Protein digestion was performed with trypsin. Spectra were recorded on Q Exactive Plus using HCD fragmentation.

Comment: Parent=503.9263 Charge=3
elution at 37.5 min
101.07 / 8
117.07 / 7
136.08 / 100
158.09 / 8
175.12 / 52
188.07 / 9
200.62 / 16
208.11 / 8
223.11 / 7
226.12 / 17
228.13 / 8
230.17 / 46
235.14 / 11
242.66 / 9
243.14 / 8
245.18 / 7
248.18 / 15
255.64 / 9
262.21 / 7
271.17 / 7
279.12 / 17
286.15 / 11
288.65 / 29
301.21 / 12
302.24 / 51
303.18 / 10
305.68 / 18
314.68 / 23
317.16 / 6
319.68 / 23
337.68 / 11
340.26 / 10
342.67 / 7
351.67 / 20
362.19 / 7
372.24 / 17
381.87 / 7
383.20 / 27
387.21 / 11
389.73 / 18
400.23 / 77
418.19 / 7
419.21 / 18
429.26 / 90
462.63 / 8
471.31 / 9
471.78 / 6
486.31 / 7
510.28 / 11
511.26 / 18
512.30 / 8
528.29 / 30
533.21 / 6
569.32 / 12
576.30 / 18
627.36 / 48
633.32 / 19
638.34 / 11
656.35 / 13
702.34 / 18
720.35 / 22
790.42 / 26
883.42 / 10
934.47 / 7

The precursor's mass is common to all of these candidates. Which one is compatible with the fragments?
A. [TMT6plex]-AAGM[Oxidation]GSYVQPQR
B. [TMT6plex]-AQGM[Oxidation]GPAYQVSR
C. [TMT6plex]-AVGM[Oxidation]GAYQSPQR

Best fit: A

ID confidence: 0.99
Fragment assignments: 101.07: immonium Q, 136.08: immonium Y, 158.09: y1-NH3, 175.12: y1, 200.62: y3^2, 226.12: int QP, 228.13: int VQ, 230.17: cleaved tag, 286.15: y2-NH3, 301.21: b1, 303.18: y2, 372.24: b2, 383.20: y3-NH3, 400.23: y3, 429.26: b3, 510.28: y4-H2O, 511.26: y4-NH3, 512.30: b4-CH4SO, 528.29: y4, 569.32: b5-CH4SO, 576.30: b4, 627.36: y5, 633.32: b5, 656.35: b6-CH4SO, 702.34: b6-H2O, 720.35: b6, 790.42: y6, 883.42: b7, 934.47: y8